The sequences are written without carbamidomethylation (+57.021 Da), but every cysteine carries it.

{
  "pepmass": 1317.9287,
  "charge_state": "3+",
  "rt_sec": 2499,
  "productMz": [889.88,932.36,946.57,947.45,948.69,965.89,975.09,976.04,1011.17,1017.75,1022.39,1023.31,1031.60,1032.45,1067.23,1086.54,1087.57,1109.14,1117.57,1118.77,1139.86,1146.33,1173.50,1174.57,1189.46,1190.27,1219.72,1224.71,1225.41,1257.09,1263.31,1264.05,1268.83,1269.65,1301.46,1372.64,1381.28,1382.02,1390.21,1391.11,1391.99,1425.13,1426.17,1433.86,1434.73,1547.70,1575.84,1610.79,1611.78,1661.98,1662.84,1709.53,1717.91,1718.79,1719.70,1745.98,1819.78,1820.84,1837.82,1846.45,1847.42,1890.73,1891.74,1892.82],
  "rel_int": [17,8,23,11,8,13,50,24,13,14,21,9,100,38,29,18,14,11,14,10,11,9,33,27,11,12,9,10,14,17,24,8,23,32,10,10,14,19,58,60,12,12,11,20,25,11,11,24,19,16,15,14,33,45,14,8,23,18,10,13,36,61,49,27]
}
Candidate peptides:
1) LFEDGAEEVHEMM[Oxidation]EDLGIATGSSDAQSPEGATIGSLIE, possible
2) LFEDGAEEVHEM[Oxidation]MEDLGIATGSSDAQSPEGATIGSLIE, possible
The peaks do not settle the modification site.
Marked peaks (best match):
- y11, 1086.54
- y12, 1173.50
- y13, 1301.46
- y14, 1372.64
- y18, 1718.79
- y19, 1819.78
- y20, 1890.73
- b15^2, 889.88
- b16^2, 946.57
- b17^2, 975.09
- b18^2, 1031.60
- b19^2, 1067.23
- b20^2, 1117.57
- b22^2, 1189.46
- b26^2, 1390.21
- b27^2, 1433.86
- b31^2, 1610.79
- b33^2, 1717.91
- y36^2 or b36^2, 1846.45
- y11 iso1, 1087.57
- y12 iso1, 1174.57
- y18 iso1, 1719.70
- y19 iso1, 1820.84

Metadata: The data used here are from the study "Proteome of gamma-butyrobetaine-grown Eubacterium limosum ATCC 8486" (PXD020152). The sample under study is from Eubacterium limosum. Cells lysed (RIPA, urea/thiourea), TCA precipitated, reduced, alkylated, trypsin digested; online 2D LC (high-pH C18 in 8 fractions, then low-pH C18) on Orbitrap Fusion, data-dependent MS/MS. Enzyme: trypsin. Source instrument: Orbitrap Fusion. Fragment tolerance: 0.5 m/z.